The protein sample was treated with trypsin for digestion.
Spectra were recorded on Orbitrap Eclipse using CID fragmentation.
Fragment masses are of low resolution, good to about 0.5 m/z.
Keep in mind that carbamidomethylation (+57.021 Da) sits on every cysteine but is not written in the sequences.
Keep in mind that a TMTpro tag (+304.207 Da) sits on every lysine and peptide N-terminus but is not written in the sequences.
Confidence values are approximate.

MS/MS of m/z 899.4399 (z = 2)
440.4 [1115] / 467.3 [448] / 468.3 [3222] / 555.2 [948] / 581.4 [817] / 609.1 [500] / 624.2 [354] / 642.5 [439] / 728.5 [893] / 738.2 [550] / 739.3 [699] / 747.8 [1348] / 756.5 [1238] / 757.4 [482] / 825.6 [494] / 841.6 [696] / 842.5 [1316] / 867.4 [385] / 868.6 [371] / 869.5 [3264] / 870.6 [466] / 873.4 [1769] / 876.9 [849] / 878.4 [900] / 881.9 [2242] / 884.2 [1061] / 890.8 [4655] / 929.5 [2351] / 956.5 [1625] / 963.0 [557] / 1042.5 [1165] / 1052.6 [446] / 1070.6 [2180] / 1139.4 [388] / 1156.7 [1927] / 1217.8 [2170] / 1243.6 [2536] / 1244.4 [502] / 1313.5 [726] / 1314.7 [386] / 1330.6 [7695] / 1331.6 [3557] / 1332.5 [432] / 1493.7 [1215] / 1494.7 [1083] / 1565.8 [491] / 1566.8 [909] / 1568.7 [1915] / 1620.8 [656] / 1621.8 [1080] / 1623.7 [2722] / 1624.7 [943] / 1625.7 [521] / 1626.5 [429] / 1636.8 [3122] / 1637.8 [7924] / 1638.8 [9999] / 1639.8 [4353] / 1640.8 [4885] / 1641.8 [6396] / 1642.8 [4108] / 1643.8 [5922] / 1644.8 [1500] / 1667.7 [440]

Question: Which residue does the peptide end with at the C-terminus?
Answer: Residue: arginine (R).

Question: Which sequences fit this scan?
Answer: YSSNLSNFNYER
Reliability: 99%

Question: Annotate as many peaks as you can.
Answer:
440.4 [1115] [a1] / 467.3 [448] [y3] / 468.3 [3222] [b1] / 555.2 [948] [b2] / 581.4 [817] [y4] / 609.1 [500] [n/a] / 624.2 [354] [b3-H2O] / 642.5 [439] [b3] / 728.5 [893] [y5 or a4] / 738.2 [550] [n/a] / 739.3 [699] [b4-NH3] / 747.8 [1348] [n/a] / 756.5 [1238] [b4] / 757.4 [482] [b4 iso1] / 825.6 [494] [n/a] / 841.6 [696] [a5] / 842.5 [1316] [y6] / 867.4 [385] [n/a] / 868.6 [371] [n/a] / 869.5 [3264] [b5] / 870.6 [466] [b5 iso1] / 873.4 [1769] [n/a] / 876.9 [849] [n/a] / 878.4 [900] [n/a] / 881.9 [2242] [n/a] / 884.2 [1061] [n/a] / 890.8 [4655] [prec-H2O++] / 929.5 [2351] [y7] / 956.5 [1625] [b6] / 963.0 [557] [n/a] / 1042.5 [1165] [y8] / 1052.6 [446] [b7-H2O] / 1070.6 [2180] [b7] / 1139.4 [388] [y9-NH3] / 1156.7 [1927] [y9] / 1217.8 [2170] [b8] / 1243.6 [2536] [y10] / 1244.4 [502] [y10 iso1] / 1313.5 [726] [n/a] / 1314.7 [386] [n/a] / 1330.6 [7695] [y11] / 1331.6 [3557] [n/a] / 1332.5 [432] [n/a] / 1493.7 [1215] [n/a] / 1494.7 [1083] [n/a] / 1565.8 [491] [n/a] / 1566.8 [909] [n/a] / 1568.7 [1915] [n/a] / 1620.8 [656] [n/a] / 1621.8 [1080] [n/a] / 1623.7 [2722] [b11] / 1624.7 [943] [b11 iso1] / 1625.7 [521] [n/a] / 1626.5 [429] [n/a] / 1636.8 [3122] [n/a] / 1637.8 [7924] [n/a] / 1638.8 [9999] [n/a] / 1639.8 [4353] [n/a] / 1640.8 [4885] [n/a] / 1641.8 [6396] [n/a] / 1642.8 [4108] [n/a] / 1643.8 [5922] [n/a] / 1644.8 [1500] [n/a] / 1667.7 [440] [n/a]

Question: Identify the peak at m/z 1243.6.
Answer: m/z: 1243.6 | Ion: y10 | Description: the last 10 residues (SNLSNFNYER), charge 1+

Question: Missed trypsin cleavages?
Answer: No.

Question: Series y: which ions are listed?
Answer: y3, y4, y6, y7, y8, y9, y10 and y11.